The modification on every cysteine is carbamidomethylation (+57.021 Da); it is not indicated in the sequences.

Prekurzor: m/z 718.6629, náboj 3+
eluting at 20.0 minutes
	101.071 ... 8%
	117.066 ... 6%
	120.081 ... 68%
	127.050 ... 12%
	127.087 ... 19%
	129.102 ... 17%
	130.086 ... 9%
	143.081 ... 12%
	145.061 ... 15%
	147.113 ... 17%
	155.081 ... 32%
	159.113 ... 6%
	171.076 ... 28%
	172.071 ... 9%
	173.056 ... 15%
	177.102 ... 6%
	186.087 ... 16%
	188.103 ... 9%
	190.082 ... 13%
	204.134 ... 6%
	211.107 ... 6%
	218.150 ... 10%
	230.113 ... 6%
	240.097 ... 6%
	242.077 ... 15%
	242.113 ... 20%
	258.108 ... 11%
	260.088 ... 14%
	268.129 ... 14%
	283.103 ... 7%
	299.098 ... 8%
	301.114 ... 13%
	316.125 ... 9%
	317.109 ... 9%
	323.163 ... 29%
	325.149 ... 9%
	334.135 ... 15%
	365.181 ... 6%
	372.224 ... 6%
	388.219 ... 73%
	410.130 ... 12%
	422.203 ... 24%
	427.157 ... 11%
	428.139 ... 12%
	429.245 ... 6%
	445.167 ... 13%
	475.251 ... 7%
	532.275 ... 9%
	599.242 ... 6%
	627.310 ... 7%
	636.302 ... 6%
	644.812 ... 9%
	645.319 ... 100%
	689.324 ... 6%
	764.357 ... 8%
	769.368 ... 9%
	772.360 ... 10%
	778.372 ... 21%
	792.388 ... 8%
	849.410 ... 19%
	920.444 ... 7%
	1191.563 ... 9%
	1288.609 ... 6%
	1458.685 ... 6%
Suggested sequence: GSDGQPGPP[Oxidation]GPP[Oxidation]GTAGFP[Oxidation]GSP[Oxidation]GAK
Match confidence: leaning
Explained peaks: 645.319 y7 | 388.219 y4 | 120.081 Imm-F | 155.081 internal-PG | 323.163 y7++ | 171.076 internal-P[Oxidation]G | 422.203 internal-PGPP[Oxidation]G | 778.372 y17++ | 242.113 internal-P[Oxidation]GA | 849.410 y9 | 127.087 internal-PG-CO | 129.102 y1-H2O | 147.113 y1 | 186.087 internal-GQ | 242.077 b3-H2O | 145.061 b2 | 173.056 internal-DG | 268.129 internal-GPP[Oxidation] | 260.088 b3 | 301.114 internal-DGQ | 445.167 b5 | 428.139 b5-NH3 | 143.081 internal-P[Oxidation]G-CO | 127.050 b2-H2O | 427.157 b5-H2O | 258.108 internal-P[Oxidation]GS | 218.150 y2 | 130.086 y1-NH3 | 532.275 y6 | 1191.563 y13 | 325.149 internal-GPP[Oxidation]G | 769.368 y17-H2O++ | 317.109 b4 | 644.812 y14++ | 792.388 y8 | 299.098 b4-H2O | 101.071 Imm-Q | 475.251 y5 | 627.310 y7-H2O | 920.444 y10 | 230.113 internal-GTA | 1288.609 y14 | 240.097 internal-P[Oxidation]GS-H2O | 117.066 a2 | 365.181 internal-PGPP[Oxidation] | 1458.685 y16 | 636.302 y14-NH3++ | 599.242 b7 | 211.107 internal-PP[Oxidation]

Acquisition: Source organism: Homo sapiens. The sample: material: Dupuytren's cord explant tissue; clinical group: Dupuytren's disease. The peptides result from digestion with trypsin. MS instrument: Q Exactive.